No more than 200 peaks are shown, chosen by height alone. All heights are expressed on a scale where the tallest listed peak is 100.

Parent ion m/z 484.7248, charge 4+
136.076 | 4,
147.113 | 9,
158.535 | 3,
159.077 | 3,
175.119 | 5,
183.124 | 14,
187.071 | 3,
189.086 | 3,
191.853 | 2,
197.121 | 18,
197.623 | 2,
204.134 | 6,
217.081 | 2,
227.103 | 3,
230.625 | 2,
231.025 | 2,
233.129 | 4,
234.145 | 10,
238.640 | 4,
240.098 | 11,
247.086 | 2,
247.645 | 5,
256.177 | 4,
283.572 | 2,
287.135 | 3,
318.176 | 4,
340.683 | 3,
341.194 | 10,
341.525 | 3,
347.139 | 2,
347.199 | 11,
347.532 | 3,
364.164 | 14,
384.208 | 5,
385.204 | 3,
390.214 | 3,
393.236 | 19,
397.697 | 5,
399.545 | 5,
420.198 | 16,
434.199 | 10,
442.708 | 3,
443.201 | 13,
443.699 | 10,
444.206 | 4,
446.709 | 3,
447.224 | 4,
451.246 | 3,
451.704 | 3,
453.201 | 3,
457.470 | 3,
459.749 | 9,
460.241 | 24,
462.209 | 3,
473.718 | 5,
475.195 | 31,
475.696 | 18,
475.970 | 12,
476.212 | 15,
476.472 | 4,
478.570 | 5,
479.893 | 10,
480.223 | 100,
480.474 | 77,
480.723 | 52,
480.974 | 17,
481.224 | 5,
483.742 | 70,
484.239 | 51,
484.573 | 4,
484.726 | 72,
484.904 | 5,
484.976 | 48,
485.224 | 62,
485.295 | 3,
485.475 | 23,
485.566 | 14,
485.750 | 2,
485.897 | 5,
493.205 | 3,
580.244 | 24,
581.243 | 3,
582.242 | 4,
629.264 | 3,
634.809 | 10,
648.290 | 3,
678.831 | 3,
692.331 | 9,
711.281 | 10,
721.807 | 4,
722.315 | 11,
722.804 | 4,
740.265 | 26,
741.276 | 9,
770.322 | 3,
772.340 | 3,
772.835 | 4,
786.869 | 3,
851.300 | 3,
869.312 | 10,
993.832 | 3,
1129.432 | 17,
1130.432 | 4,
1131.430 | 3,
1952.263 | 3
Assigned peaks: 147.113 (y1 +K) | 204.134 (y2 +G) | 364.164 (y3 +C(+57.02)) | 493.205 (y4 +E) | 580.244 (y5 +S) | 740.265 (y6 +C(+57.02)) | 869.312 (y7 +E) | 1129.432 (y9 +PY) | 629.264 (y10 2+ +K) | 721.807 (y12 2+ +GQ) | 772.340 (y13 2+ +T) | 256.177 (b2 +RV) | 393.236 (b3 +H) | 197.121 (b3 2+) | 247.645 (b4 2+ +T) | 399.545 (b10 3+) | 678.831 (b11 2+ +C(+57.02)) | 786.869 (b13 2+ +SE) | 347.139 (y3-NH3) | 475.195 (y4-H2O) | 851.300 (y7-H2O) | 238.640 (b4-H2O 2+) | 480.223 (precursor-H2O 4+) | 480.474 (precursor-NH3 4+) | 484.726 (precursor 4+) | 159.077 (int. TG) | 189.086 (int. SE-CO) | 217.081 (int. SE) | 287.135 (int. TGQ) | 136.076 (immonium Y) | 197.623 (b3 2+ 13C) | 480.723 (precursor-NH3 4+ 13C) | 480.974 (precursor-NH3 4+ 13C2) | 481.224 (precursor-NH3 4+ 13C3) | 484.976 (precursor 4+ 13C) | 485.224 (precursor 4+ 13C2) | 485.475 (precursor 4+ 13C3) | 581.243 (y5 13C) | 772.835 (y13 2+ 13C) | 1130.432 (y9 13C) | 1131.430 (y9 13C2)
Top candidate: RVHTGQKPYEC(+57.02)SEC(+57.02)GK - high
Mods: carbamidomethylation on C11 and carbamidomethylation on C14; Formula: C79H126N26O27S2; Monoisotopic mass: 1934.8727 Da; Share of listed intensity explained: 58%; Bonds covered: 12 of 15; Protein's organism: Homo sapiens; Neutral mass: 1934.870 Da

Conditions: The origin of the sample is Homo sapiens. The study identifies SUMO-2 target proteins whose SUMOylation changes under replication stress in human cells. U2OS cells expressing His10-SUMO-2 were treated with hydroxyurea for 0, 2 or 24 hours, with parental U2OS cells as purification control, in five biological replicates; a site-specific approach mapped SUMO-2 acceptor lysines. Sample details: strain: U2OS; treatment: untreated; time: 0 h; extract: His10-SUMO-2 conjugate purification (denaturing). The proteins underwent trypsin digestion. Fragmentation method: HCD.